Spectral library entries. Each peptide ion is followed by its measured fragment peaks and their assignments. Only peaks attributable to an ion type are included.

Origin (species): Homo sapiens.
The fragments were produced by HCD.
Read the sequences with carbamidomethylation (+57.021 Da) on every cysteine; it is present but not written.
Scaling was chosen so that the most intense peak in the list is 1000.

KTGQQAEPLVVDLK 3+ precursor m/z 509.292
- 260.198   1000 "y2"
- 783.500   785 "y7"
- 129.103   750 "y1-H2O"
- 573.364   643 "y5"
- 130.087   539 "y1-NH3"
- 211.145   525 "PL internal"
- 183.150   511 "PL-CO internal"
- 524.310   439 "PLVVD internal"
- 474.293   368 "y4"
- 543.291   356 "b5"
- 614.331   351 "b6"
- 147.113   348 "y1"
- 310.213   341 "PLV internal"
- 743.373   288 "b7"
- 686.445   284 "y6"
- 375.226   271 "y3"
- 314.175   231 "VVD internal"
- 415.233   203 "b4"
- 392.253   181 "y7^2+"
- 526.264   169 "b5-NH3"
Estimated confidence: 99%

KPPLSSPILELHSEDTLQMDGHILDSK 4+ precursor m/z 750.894
- 234.147   1000 "y2"
- 129.104   497 "y1-H2O"
- 110.073   278 "immonium H"
- 1015.495   244 "y9"
- 884.458   215 "y8"
- 183.151   211 "PL-CO internal"
- 226.158   202 "b2"
- 769.429   159 "y7"
- 462.261   156 "y4"
- 719.375   142 "y26^4+ 2nd isotope"
- 1062.628   142 "b10"
- 575.346   131 "y5"
- 872.968   128 "b16^2+"
- 719.623   113 "y26^4+ 3rd isotope"
- 719.124   112 "y26^4+ isotope"
- 1175.717   111 "b11"
- 863.960   108 "b16-H2O^2+"
- 349.175   108 "y3"
- 211.146   105 "PL internal"
- 216.137   98 "y2-H2O"
- 820.502   97 "b8"
- 718.874   96 "y26^4+"
- 208.147   95 "b2-H2O"
- 147.115   95 "y1"
- 1126.536   85 "y10-NH3"
- 822.437   81 "b15^2+"
- 929.504   80 "b17^2+"
- 385.215   79 "y7^2+"
- 913.425   76 "y16^2+"
- 920.509   72 "b17-H2O^2+"
Estimated confidence: 99%